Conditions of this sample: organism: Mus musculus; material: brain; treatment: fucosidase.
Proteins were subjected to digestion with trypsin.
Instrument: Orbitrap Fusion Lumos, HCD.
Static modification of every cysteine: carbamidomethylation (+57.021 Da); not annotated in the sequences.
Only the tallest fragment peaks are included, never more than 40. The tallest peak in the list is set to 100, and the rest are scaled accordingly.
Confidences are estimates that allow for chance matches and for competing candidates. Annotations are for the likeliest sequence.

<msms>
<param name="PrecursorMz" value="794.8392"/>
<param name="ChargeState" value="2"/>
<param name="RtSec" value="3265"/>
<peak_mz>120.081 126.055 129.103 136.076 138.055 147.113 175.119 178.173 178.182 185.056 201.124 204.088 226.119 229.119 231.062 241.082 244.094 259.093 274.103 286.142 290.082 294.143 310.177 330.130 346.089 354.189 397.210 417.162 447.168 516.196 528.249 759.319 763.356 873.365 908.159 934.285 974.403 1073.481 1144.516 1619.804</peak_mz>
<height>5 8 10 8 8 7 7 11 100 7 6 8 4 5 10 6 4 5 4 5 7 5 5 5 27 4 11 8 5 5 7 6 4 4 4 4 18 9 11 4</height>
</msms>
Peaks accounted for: y1-H2O 129.103; Y immonium 136.076; y1 147.113; b2 231.062; DVA internal 286.142; y2 310.177; N[+0.9840]DV internal 330.130; b3 346.089; y3 397.210; TNCA internal 447.168; b5 516.196; y4 528.249; y6 759.319; y7 873.365; y8 974.403; y9 1073.481; y10 1144.516
Peptide candidates: {"DN[+0.9840]DVAVTNCAMSYK": "98%"}
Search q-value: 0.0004 | Order taken from the database: D1-N2, C9-A10